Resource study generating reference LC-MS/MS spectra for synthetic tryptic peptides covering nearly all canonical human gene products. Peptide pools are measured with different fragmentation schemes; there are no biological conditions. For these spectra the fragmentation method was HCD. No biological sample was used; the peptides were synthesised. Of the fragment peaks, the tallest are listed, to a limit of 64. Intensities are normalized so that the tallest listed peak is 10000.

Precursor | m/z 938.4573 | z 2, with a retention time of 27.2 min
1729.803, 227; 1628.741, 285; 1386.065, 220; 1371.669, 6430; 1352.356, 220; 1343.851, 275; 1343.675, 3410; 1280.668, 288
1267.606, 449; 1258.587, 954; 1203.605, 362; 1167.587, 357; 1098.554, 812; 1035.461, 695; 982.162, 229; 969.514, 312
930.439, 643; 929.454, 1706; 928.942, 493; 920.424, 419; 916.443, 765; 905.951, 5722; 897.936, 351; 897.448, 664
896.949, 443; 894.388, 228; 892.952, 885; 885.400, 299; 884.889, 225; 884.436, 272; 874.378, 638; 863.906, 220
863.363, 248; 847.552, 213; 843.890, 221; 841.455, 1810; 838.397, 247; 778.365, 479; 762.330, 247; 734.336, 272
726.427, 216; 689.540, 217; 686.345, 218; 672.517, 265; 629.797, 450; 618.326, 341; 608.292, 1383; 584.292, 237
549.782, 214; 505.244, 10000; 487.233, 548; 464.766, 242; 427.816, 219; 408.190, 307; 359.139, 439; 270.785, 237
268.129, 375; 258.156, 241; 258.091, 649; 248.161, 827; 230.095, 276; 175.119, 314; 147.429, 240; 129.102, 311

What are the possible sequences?
- TRIGGLQDQEC[+57.0215]IPC[+57.0215]TK (almost certain)

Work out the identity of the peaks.
y2 248.161
y3 408.190
y4 505.244
y5 618.326
y6 778.365
y8 1035.461
b2 258.156
b7 726.427
b8 841.455
b9 969.514
b10 1098.554
b10^2 549.782
b11 1258.587
b11^2 629.797
b12 1371.669
b12^2 686.345
b14 1628.741
b15 1729.803
y1-18 129.102
y4-18 487.233
a12 1343.675
p-18^2 929.454
internal PC[+57.0215]-28 230.095
internal PC[+57.0215] 258.091
internal PC[+57.0215]T 359.139

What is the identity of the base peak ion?
The ion y4 accounts for m/z 505.244: the last 4 residues (PCTK), charge 1+.